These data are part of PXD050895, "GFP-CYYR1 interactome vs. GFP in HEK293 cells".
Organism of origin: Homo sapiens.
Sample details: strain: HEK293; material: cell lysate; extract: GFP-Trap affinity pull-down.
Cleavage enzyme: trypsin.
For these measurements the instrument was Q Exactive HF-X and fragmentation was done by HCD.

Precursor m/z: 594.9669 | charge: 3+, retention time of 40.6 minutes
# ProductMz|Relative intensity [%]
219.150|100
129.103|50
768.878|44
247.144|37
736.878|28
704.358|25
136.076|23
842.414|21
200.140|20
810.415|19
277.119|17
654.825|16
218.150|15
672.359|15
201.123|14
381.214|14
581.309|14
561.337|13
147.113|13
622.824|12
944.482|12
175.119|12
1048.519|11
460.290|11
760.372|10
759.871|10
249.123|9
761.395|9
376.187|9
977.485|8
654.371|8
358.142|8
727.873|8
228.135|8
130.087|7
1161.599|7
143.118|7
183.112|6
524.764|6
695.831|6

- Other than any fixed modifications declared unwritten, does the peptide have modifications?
  Yes, specifically oxidation on M5.

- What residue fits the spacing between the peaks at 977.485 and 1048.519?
  A gap of 71.034 fits alanine (A), residue mass 71.037.

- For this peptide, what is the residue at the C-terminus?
  Lysine, symbol K.

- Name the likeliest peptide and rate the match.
  1) VFEVM(ox)LATDRSHYAK (99%)

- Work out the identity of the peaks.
  219.150 (a(2)); 129.103 (y(1)-H2O); 768.878 (y(13)^2); 247.144 (b(2)); 736.878 (y(13)-CH4SO^2); 704.358 (y(12)^2); 136.076 (immonium Y); 842.414 (y(14)^2); 200.140 (y(2)-H2O); 810.415 (y(14)-CH4SO^2); 277.119 (int FE); 654.825 (y(11)^2); 218.150 (y(2)); 672.359 (y(12)-CH4SO^2); 201.123 (y(2)-NH3); 381.214 (y(3)); 581.309 (y(10)^2); 147.113 (y(1)); 622.824 (y(11)-CH4SO^2); 1048.519 (y(9)); 760.372 (y(13)-NH3^2); 759.871 (y(13)-H2O^2); 249.123 (int FE-CO); 376.187 (b(3)); 977.485 (y(8)); 130.087 (y(1)-NH3); 1161.599 (y(10)); 524.764 (y(9)^2)

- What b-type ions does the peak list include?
  b2 and b3.

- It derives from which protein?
  Protein-L-isoaspartate(D-aspartate) O-methyltransferase (PCMT1, P22061), residues 28 to 42.

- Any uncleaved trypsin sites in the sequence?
  Cleavage was missed after R10, for a total of 1.

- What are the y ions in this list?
  y1, y2, y3, y8, y9, y10, y11, y12, y13 and y14.